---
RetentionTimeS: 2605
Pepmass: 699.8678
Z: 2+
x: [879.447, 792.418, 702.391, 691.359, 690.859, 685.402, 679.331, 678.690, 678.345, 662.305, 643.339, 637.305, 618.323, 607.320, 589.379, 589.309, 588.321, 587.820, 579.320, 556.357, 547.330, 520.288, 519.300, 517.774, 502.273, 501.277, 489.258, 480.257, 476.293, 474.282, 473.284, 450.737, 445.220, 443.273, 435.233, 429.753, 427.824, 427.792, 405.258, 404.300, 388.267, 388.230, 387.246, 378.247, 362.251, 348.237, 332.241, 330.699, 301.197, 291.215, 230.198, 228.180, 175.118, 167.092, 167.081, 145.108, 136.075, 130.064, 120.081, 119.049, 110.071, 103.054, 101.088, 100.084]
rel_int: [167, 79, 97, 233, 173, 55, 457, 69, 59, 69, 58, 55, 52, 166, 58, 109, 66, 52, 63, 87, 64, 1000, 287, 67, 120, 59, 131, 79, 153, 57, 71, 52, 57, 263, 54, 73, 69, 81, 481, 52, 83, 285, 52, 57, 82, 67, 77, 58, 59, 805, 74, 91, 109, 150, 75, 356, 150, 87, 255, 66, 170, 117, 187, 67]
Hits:
- (itraq4)-LFDSIC(cam)NNK(itraq4), 99%
Modified residues: an iTRAQ 4-plex tag on the N-terminus, carbamidomethylation on C6 and an iTRAQ 4-plex tag on K9; Matched intensity: 58%; Order not fixed by the main ion series: L1-F2
Labelled peaks: 120.081 imm F | 145.108 cleaved tag | 230.198 a1 | 291.215 y1 | 387.246 b2-H2O | 388.230 y2-NH3 | 405.258 b2 | 502.273 b3-H2O | 519.300 y3 | 520.288 b3 | 589.309 b4-H2O | 607.320 b4 | 662.305 y4-NH3 | 679.331 y4 | 690.859 parent-H2O(2+) | 691.359 parent-NH3(2+) | 702.391 b5-H2O | 792.418 y5 | 879.447 y6

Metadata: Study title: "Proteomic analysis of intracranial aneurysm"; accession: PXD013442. Organism(s): Homo sapiens. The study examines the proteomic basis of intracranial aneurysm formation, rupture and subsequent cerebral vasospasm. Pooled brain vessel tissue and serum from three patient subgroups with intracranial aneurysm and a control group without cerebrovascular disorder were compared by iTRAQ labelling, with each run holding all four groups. Conditions of this sample: material: brain vessel tissue; groups in itraq mix: control and three intracranial aneurysm subgroups (pooled). Proteolysis: trypsin. How were the spectra acquired? On LTQ Orbitrap, using HCD.